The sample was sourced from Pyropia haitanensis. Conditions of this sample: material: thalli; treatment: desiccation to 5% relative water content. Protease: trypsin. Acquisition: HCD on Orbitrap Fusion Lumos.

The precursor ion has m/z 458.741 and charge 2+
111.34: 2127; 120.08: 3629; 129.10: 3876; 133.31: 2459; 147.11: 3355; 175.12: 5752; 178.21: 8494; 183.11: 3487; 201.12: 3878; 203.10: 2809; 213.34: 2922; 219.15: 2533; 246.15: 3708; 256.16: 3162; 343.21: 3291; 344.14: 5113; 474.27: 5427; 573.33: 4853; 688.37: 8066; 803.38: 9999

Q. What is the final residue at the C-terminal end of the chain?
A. R, arginine.

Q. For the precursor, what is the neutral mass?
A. A neutral mass of 915.467 Da follows from (m/z − 1.00728) × 2.

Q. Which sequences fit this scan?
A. LDDVVEAR
Reliability: 0.99
Could also be: none

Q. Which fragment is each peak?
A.
ion	m/z
y1	175.12
a2	201.12
y2	246.15
b3	344.14
y4	474.27
y5	573.33
y6	688.37
y7	803.38

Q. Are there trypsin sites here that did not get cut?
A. No, none.

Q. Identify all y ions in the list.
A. y1, y2, y4, y5, y6 and y7.

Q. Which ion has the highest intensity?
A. It is y7 at m/z 803.38: the last 7 residues (DDVVEAR), charge 1+.

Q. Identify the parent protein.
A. Uncharacterized protein (I4F81_010311, A0ACC3CCA3, Pyropia yezoensis), residues 97 to 104.